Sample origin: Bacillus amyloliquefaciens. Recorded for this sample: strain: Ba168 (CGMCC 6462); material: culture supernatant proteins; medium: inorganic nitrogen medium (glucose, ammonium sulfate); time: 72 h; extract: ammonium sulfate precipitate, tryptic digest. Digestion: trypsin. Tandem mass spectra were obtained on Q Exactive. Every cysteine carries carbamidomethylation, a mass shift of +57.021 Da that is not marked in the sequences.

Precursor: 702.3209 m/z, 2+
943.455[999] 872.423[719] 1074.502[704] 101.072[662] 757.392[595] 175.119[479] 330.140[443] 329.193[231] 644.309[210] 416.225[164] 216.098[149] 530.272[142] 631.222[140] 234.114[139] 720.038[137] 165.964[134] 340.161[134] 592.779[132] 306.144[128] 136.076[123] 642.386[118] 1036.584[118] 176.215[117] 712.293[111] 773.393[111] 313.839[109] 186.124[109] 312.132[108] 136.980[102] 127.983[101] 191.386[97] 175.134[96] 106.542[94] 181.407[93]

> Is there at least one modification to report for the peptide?
No modification to report.

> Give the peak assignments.
y1 +R (175.119); y3 +PG (329.193); y4 +S (416.225); y5 +N (530.272); y6 +N (644.309); y7 +L (757.392); y8 +D (872.423); y9 +A (943.455); y10 +M (1074.502); b3 +NSQ (330.140); y11-H2O^2 (592.779); b3-H2O (312.132); internal SQ (216.098); immonium Q (101.072)

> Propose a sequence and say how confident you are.
- NSQMADLNNSPGR 0.99

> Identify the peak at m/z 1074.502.
m/z 1074.502 = y10; the last 10 residues (MADLNNSPGR), charge 1+.

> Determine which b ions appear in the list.
b3.

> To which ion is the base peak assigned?
m/z 943.455 is labelled y9, which refers to the last 9 residues (ADLNNSPGR), charge 1+.